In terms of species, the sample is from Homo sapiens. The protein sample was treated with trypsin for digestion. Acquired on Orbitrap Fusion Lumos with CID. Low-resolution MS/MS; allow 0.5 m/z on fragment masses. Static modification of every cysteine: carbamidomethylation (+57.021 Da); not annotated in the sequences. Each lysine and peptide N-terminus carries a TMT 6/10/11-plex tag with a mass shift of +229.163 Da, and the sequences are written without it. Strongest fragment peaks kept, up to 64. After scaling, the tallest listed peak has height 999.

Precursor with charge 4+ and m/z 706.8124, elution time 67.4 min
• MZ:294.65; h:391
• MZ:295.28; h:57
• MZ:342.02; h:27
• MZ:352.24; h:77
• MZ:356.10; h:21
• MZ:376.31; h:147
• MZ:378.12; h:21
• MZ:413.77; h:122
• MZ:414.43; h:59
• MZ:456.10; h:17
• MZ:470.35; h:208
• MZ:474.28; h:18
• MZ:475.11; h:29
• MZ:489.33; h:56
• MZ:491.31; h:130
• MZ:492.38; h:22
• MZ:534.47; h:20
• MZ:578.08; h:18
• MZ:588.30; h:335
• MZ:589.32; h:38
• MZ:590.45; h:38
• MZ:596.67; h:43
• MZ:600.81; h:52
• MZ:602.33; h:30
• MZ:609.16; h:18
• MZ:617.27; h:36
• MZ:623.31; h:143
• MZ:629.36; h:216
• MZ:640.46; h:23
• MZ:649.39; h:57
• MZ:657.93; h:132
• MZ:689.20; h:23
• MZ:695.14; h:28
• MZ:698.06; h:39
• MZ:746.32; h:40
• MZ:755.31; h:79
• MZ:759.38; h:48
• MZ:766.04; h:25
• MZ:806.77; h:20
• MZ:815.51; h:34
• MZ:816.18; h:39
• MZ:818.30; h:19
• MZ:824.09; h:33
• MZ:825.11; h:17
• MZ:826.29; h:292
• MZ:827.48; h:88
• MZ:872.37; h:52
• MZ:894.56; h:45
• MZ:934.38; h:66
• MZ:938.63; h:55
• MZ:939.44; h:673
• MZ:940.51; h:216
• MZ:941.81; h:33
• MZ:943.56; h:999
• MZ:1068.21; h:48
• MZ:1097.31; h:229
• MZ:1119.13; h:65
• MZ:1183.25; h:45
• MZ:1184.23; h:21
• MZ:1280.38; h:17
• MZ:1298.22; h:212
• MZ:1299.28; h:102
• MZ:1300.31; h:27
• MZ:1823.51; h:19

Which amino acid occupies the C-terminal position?
K (lysine).

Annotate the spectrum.
294.65 (y(3)++) | 352.24 (y(4)++) | 376.31 (y(1)+) | 413.77 (b(6)++) | 414.43 (b(2)+) | 470.35 (b(7)++) | 491.31 (y(2)+) | 492.38 (y(2)+ iso1) | 588.30 (y(3)+) | 589.32 (y(3)+ iso1) | 623.31 (b(4)-NH3+) | 640.46 (b(4)+) | 755.31 (b(5)+) | 766.04 (y(11)++) | 818.30 (y(5)+) | 826.29 (b(6)+) | 827.48 (b(6)+ iso1) | 934.38 (y(14)-H2O++) | 939.44 (b(7)+ or b(15)++) | 943.56 (y(14)++)

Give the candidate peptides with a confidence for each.
AIPEDAIPEES[Phospho]GDEDEDDPDK
How sure: very high